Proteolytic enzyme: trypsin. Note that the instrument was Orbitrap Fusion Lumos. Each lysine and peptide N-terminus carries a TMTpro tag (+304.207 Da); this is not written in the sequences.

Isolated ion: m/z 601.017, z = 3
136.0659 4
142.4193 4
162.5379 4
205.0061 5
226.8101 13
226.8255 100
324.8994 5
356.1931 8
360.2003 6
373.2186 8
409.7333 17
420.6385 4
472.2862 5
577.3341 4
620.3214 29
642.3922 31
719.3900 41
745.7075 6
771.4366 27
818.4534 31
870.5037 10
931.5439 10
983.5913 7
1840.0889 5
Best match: DAEVVLVEGLVPTR (confidence 99%)
Mods: only the fixed ones
Explained intensity: 54%
Bond coverage: 8 of 13
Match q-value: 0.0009
Measured neutral mass: 1800.029 Da
Order taken from the database: D1-E3, G9-L10, P12-R14
Identified fragments: 373.2186 -> y3 +PTR | 472.2862 -> y4 +V | 642.3922 -> y6 +GL | 771.4366 -> y7 +E | 870.5037 -> y8 +V | 983.5913 -> y9 +L | 620.3214 -> b3 +DAE | 719.3900 -> b4 +V | 818.4534 -> b5 +V | 931.5439 -> b6 +L | 356.1931 -> y3-NH3